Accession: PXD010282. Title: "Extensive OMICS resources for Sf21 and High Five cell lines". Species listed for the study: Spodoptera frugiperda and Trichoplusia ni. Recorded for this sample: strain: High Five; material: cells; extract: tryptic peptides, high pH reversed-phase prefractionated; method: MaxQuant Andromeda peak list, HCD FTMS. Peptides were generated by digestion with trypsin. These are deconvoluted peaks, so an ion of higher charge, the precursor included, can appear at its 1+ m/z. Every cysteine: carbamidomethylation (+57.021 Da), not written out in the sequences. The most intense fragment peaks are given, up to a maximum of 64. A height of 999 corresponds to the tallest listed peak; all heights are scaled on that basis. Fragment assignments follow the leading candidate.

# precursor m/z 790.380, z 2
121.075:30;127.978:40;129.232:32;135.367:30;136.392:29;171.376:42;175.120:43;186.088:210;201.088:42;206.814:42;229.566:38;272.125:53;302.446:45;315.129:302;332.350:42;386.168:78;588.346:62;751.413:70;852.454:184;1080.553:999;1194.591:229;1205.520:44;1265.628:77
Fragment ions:
175.12	y1
186.09	b2
201.09	internal-AE
272.13	internal-AEA
315.13	b3
386.17	b4
588.35	y6
751.41	y7
852.45	y8
1080.55	y10
1194.59	y11
1265.63	y12
Likeliest peptide: (+43.01)-AAEANPMTYGVSGLR (confidence 85%)
PTMs: carbamylation on the N-terminus
Theoretical neutral mass: 1578.7460 Da
Share of listed intensity explained: 85%
Bonds covered: 8 of 14
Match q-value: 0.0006
Source protein: V-type proton ATPase subunit S1 (LOC113505484, A0A7E5WTY8)
Organism: Trichoplusia ni
Order not shown by the fragments: A1-A2, P6-M7, G10-L14